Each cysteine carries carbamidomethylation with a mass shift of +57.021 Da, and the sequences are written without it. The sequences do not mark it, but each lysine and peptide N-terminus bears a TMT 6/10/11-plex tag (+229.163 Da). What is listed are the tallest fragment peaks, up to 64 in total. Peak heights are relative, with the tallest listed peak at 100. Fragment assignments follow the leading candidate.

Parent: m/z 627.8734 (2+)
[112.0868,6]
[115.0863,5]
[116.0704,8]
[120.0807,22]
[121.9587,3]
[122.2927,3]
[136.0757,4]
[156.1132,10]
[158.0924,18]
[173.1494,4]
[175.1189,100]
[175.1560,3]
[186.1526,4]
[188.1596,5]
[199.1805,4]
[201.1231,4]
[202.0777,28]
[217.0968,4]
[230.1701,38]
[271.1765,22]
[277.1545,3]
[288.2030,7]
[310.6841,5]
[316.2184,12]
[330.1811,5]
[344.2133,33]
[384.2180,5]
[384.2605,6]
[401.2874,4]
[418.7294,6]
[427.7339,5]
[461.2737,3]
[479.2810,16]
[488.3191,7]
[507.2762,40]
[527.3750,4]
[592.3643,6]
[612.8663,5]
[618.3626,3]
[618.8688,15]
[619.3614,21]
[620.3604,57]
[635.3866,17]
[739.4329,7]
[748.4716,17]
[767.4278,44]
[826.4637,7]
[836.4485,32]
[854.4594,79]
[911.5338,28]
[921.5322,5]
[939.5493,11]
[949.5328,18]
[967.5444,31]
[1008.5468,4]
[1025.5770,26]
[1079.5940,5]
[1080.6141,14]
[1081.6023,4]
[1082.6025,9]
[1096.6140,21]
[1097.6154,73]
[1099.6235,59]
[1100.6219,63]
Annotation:
immonium R-NH3: 112.0868
immonium F: 120.0807
immonium Y: 136.0757
y1-NH3: 158.0924
y1: 175.1189
internal SL: 201.1231
cleaved tag: 230.1701
y2-NH3: 271.1765
internal YL: 277.1545
y2: 288.2030
a1: 316.2184
b1: 344.2133
y3-NH3: 384.2605
y3: 401.2874
internal LFSL: 461.2737
a2: 479.2810
y4: 488.3191
b2: 507.2762
a3: 592.3643
y5-NH3: 618.3626
precursor-H2O++: 618.8688
precursor-NH3++: 619.3614
b3: 620.3604
y5: 635.3866
a4: 739.4329
y6: 748.4716
b4: 767.4278
a5: 826.4637
b5-H2O: 836.4485
b5: 854.4594
y7: 911.5338
a6: 939.5493
b6-H2O: 949.5328
b6: 967.5444
Proposed peptide: NYLFSLLR - 0.99
Error: -1.0 ppm
Cleavages seen: 7 of 7
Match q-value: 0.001
Order not shown by the fragments: none

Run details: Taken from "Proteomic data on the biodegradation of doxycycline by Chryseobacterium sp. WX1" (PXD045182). Sample organism: Chryseobacterium sp. P567. Sample details: strain: WX1; material: cells; time: 24 h; medium: doxycycline degradation medium. Digestion enzyme: trypsin. MS/MS on Orbitrap Exploris 480, fragmentation by HCD.